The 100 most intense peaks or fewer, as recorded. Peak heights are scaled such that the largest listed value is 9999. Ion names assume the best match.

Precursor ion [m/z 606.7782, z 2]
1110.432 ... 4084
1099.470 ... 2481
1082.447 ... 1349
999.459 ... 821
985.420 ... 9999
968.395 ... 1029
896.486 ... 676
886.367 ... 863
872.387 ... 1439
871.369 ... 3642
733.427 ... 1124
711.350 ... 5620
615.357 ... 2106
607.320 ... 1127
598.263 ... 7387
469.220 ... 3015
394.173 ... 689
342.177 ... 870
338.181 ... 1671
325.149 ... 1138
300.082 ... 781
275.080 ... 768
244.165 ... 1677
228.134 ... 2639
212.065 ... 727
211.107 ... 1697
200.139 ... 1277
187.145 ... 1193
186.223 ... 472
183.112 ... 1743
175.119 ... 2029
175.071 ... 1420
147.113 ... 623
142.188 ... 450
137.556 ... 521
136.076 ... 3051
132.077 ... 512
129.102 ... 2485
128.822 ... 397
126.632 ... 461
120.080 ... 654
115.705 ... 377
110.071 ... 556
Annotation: 136.076 is immonium Y, 175.119 is y1, 200.139 is a2, 211.107 is b2-NH3, 228.134 is b2, 275.080 is internal NC(+57.02), 325.149 is b3-NH3, 338.181 is y2, 342.177 is b3, 469.220 is y3, 598.263 is y4, 711.350 is y5, 871.369 is y6, 968.395 is y7-NH3, 985.420 is y7, 1082.447 is y8-NH3, 1099.470 is y8
Match: LNNC(+57.02)LEMYR (0.99)
Molecular formula: C50H81N15O16S2 | Cleavages seen: 8 of 8 | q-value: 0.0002 | Order not shown by the fragments: none

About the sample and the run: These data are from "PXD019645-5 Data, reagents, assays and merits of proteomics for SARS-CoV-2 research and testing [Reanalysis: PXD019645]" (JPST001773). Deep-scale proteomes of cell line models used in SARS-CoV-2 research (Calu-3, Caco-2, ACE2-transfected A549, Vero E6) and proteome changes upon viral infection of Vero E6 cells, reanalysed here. Digestion: trypsin. The instrument was Orbitrap Fusion Lumos.